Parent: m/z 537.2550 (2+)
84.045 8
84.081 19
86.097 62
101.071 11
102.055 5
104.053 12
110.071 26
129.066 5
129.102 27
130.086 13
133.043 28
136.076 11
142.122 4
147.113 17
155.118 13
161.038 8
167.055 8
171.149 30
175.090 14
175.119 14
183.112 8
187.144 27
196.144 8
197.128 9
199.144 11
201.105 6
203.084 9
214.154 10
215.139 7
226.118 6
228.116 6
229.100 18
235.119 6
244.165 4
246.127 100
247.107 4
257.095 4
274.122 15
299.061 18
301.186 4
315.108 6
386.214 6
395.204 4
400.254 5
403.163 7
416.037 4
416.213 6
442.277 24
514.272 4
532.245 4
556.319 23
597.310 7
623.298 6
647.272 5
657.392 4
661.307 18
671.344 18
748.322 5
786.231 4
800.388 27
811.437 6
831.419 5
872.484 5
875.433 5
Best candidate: C(+57.02)LEDNPAVR
Estimated confidence: near certain, 99%
Elemental formula: C43H72N14O16S; Precursor mass error: -1.6 ppm; Cleavages seen: 5 of 8; Order not fixed by the main ion series: C1-L2, P6-V8
Matched peaks:
* 175.119 = y1
* 442.277 = y4
* 556.319 = y5
* 671.344 = y6
* 800.388 = y7
* 274.122 = b2
* 403.163 = b3
* 133.043 = a1
* 246.127 = a2
* 84.045 = immonium E-H2O
* 86.097 = immonium L/I
* 102.055 = immonium E

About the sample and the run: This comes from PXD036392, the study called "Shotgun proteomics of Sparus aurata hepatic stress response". The sample originates from Sparus aurata. Sample conditions: material: liver; trial: net handling; time: 45 days. The proteins were cleaved with trypsin. Acquired on Q Exactive.